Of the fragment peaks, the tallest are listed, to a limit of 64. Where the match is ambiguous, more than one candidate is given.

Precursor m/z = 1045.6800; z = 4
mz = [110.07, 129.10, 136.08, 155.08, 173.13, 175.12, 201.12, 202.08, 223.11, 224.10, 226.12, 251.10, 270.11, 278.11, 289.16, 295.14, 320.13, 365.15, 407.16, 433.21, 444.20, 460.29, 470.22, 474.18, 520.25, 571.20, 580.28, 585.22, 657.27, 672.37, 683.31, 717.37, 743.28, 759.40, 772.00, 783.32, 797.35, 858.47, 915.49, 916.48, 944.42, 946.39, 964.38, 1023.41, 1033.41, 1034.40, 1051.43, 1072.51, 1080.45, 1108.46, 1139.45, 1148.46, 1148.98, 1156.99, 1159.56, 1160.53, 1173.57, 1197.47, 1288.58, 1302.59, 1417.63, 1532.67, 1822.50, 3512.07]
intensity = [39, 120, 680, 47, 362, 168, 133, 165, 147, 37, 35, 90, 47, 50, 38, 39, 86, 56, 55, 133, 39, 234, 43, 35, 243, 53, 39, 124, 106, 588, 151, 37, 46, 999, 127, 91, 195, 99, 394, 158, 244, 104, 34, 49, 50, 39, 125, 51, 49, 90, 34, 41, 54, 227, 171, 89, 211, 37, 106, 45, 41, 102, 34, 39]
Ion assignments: y_1 (175.12) | y_3 (289.16) | y_5 (433.21) | y_6 (520.25) | y_7 (683.31) | y_8 (797.35) | y_9 (944.42) | y_10 (1072.51) | y_11 (1159.56) | y_11++ (580.28) | y_12 (1288.58) | y_22++ (1108.46) | y_23++ (1156.99) | b_6 (657.27) | b_9 (964.38) | b_10 (1051.43) | b_8-H2O (783.32) | b_9-H2O (946.39) | b_9-NH3++ (474.18) | b_10-H2O (1033.41) | b_10-NH3 (1034.40) | b_11-NH3 (1197.47) | b_14-H2O++ (743.28) | GGS internal (202.08) | SYN internal (365.15) | NYE internal (407.16) | imm. H (110.07) | imm. Y (136.08)
ID: GYNHGQGSYSYSN[+0.9840]SYNSPGGGGGSDYNYESKFNYSGSGGR (35%) or GYNHGQGSYSYSNSYN[+0.9840]SPGGGGGSDYNYESKFNYSGSGGR (25%) or GYNHGQGSYSYSNSYNSPGGGGGSDYNYESKFNYSGSGGR as its M+1 isotope (25%)
Source protein: Interleukin enhancer-binding factor 3 (ILF3, Q12906); Location: 776-815; Taxon: Homo sapiens; Observed mass: 4178.691 Da

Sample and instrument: In terms of species, the sample is from Homo sapiens. The sample: material: fibroblast cells; treatment: interleukin 1-beta; extract: nuclear protein fraction; method: data-dependent LC-MS/MS, Q Exactive, label-free. Digestion was done with trypsin. Peptides were fragmented with HCD.